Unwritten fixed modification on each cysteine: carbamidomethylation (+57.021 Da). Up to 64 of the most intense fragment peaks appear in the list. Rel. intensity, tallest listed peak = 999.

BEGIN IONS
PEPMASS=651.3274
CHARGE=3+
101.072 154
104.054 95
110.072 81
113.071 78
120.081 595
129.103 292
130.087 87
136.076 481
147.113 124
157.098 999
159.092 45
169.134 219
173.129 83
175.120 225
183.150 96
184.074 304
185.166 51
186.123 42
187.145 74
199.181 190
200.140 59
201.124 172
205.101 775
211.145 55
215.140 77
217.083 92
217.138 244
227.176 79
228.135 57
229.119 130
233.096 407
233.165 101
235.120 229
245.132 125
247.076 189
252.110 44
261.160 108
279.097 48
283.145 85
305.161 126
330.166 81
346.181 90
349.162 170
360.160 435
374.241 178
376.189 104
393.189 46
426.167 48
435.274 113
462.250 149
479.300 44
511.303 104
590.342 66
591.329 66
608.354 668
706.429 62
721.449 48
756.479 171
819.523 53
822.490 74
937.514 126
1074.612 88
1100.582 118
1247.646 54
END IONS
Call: TMLMDLFYDTLPHNIK (confidence 99%)
Explained intensity: 51%
Bonds covered: 10 of 15
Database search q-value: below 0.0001
Species: Neurospora crassa
Observed mass: 1950.960 Da
Residues whose order the peaks leave open: T1-M2, M4-L6, T10-L11, N14-I15
Peak assignments: {"205.101": "a2", "608.354": "y5", "120.081": "immonium F", "136.076": "immonium Y", "360.160": "int(LMD)", "233.096": "b2", "129.103": "y1-H2O", "374.241": "y3", "349.162": "int(PHN)", "462.250": "int(LPHN)", "937.514": "y8", "147.113": "y1", "1100.582": "y9", "511.303": "y4", "376.189": "int(DLF)", "104.054": "immonium M", "346.181": "b3", "130.087": "y1-NH3", "330.166": "int(DTL)", "110.072": "immonium H", "822.490": "y7", "591.329": "y5-NH3", "1247.646": "y10", "426.167": "int(FYD)"}

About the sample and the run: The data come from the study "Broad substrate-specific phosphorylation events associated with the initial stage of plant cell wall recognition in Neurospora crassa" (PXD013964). The analysed material came from Neurospora crassa. Experimental condition: strain: FGSC 2489; genotype: wild type; medium: Vogel's salts, pre-grown on 2% sucrose; treatment: D-xylose; dose: 2 mM; time: 2 minute. Protease: trypsin. Recorded on Q Exactive.